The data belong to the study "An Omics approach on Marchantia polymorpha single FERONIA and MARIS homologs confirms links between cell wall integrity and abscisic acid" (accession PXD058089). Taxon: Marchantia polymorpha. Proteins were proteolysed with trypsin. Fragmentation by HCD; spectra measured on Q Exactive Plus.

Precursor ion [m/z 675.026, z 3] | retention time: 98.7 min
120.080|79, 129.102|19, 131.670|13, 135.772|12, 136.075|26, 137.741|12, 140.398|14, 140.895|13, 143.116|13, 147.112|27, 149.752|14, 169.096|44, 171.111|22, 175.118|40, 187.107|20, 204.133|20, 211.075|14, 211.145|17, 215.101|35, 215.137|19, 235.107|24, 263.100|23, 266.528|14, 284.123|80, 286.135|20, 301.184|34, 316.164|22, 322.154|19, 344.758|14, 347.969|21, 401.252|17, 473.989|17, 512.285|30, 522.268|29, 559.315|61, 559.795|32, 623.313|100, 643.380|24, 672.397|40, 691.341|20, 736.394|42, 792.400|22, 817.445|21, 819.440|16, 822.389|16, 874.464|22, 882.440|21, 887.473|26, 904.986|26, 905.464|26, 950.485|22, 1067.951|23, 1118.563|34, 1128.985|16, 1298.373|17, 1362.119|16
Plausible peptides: {"FDPAFLTLPADVLTTVM(+15.99)R": "very strong"}
Modifications: oxidation on M17 | Formula: C93H147N21O27S | Explained intensity: 54% | Protein: glycine--tRNA ligase (AXG93_4804s1110, A0A176VQ75) | Precursor neutral mass: 2022.056 Da | Order taken from the database: F1-D2, P3-L6, P9-A10, D11-V12, T15-V16
Fragment annotation: 120.080 immonium F, 175.118 y1, 235.107 a2, 263.100 b2, 284.123 int DPA, 286.135 int ADV, 316.164 int PAF, 322.154 y2, 522.268 y4, 559.315 y5-CH4SO, 559.795 y10(2+), 623.313 y5, 643.380 int PAFLTL, 672.397 y6-CH4SO, 691.341 b6, 736.394 y6, 792.400 b7, 817.445 y7-H2O, 887.473 b8-H2O, 905.464 b8, 950.485 y8, 1118.563 y10